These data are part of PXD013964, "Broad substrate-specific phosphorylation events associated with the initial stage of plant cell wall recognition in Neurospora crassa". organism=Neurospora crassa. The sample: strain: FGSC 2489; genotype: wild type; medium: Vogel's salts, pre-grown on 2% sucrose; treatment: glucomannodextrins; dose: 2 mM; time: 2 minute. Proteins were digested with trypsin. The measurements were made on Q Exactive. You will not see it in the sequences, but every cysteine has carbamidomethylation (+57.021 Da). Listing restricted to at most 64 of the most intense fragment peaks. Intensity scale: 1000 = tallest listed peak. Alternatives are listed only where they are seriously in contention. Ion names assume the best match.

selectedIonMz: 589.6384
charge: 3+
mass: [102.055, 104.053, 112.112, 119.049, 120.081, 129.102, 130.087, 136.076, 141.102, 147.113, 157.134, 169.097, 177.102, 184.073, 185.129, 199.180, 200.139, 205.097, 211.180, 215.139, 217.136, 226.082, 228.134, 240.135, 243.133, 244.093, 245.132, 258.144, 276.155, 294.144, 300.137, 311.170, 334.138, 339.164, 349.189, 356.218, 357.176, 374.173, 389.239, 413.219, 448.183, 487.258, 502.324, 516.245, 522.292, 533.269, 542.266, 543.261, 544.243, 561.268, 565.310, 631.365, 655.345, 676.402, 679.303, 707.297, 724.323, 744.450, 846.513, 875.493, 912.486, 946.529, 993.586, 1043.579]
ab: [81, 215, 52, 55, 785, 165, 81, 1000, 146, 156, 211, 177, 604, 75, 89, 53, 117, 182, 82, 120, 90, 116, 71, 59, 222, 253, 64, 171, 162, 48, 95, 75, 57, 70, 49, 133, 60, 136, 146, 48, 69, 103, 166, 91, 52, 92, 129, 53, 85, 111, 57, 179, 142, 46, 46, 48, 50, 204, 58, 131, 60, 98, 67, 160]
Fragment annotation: [(102.055, "immonium E"), (104.053, "immonium M"), (120.081, "immonium F"), (129.102, "y1-H2O"), (130.087, "y1-NH3"), (136.076, "immonium Y"), (141.102, "int(PA-CO)"), (147.113, "y1"), (169.097, "int(PA)"), (177.102, "a2"), (200.139, "int(NI-CO)"), (205.097, "b2"), (215.139, "int(LE-CO)"), (217.136, "int(ML-CO)"), (226.082, "int(EN-H2O)"), (228.134, "int(NI)"), (243.133, "int(LE)"), (244.093, "int(EN)"), (245.132, "int(ML)"), (258.144, "y2-H2O"), (276.155, "y2"), (300.137, "int(PAM)"), (334.138, "b3"), (339.164, "int(ENI-H2O)"), (356.218, "int(LEL)"), (357.176, "int(ENI)"), (374.173, "int(MLE)"), (389.239, "y3"), (413.219, "int(PAML)"), (448.183, "b4"), (487.258, "int(MLEL)"), (502.324, "y4"), (522.292, "y9++"), (533.269, "a5"), (542.266, "int(PAMLE)"), (543.261, "b5-H2O"), (544.243, "b5-NH3"), (561.268, "b5"), (631.365, "y5"), (655.345, "int(PAMLEL)"), (707.297, "b6-NH3"), (724.323, "b6"), (744.450, "y6"), (875.493, "y7"), (946.529, "y8"), (1043.579, "y9")]
ID: GFENIYPAMLELIEK (firm, 99%)
Modified residues: none; Bond coverage: 13 of 14; Species: Neurospora crassa; Neutral mass: 1765.893 Da; Stretches of unproven order: G1-F2